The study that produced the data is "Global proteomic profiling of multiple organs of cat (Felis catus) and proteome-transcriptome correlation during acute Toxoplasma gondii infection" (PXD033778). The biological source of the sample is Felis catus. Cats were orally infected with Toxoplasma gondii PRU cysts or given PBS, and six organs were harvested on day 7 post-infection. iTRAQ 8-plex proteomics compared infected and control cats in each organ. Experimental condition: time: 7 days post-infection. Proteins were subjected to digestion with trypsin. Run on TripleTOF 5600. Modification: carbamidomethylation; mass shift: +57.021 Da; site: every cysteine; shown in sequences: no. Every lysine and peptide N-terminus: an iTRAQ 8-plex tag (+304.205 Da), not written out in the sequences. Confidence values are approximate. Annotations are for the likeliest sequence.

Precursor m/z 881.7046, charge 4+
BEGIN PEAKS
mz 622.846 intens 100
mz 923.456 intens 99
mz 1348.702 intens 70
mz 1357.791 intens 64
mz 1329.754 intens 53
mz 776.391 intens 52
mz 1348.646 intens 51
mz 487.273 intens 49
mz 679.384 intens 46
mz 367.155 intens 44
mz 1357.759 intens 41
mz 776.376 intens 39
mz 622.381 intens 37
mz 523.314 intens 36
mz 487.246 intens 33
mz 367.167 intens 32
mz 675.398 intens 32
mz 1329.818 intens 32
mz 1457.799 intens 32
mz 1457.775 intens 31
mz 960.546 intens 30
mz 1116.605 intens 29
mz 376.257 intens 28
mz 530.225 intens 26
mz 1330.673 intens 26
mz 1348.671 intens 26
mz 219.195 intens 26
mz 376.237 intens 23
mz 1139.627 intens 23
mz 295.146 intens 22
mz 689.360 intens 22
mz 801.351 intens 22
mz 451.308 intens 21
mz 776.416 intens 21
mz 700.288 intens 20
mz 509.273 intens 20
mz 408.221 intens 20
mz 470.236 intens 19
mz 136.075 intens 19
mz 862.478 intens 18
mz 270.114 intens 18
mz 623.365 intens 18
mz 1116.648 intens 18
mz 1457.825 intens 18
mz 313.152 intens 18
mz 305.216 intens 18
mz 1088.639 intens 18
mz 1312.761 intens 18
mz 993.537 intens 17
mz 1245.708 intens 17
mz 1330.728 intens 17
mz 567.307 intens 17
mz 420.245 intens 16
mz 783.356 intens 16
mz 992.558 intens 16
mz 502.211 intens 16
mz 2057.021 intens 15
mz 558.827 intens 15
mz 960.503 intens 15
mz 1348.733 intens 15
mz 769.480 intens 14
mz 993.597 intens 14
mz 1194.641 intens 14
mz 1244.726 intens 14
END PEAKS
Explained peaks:
m/z 689.360: y7
m/z 776.391: y8
m/z 923.456: y9
m/z 1348.671: y14
m/z 675.398: b3
m/z 960.546: b6
m/z 1116.648: b8
m/z 558.827: b8++
m/z 622.846: b9++
m/z 1357.759: b10
m/z 679.384: b10++
m/z 862.478: b14++
m/z 470.236: y5-NH3
m/z 1330.673: y14-H2O
m/z 2057.021: b17-H2O
m/z 1088.639: a8
m/z 313.152: int TPGG
m/z 530.225: int PPGDY
m/z 136.075: imm. Y
Leading candidate: RVDLGDGVQLPPGDYSTTPGGTLFSTTPGGTR (good, 90%)
Theoretical neutral mass: 3522.7897 Da | Backbone bonds with an ion: 10 of 31 | Observed mass: 3522.789 Da | Stretches of unproven order: R1-D3, L4-D6, G7-V8, P11-D14, Y15-T18, P19-L23, T26-R32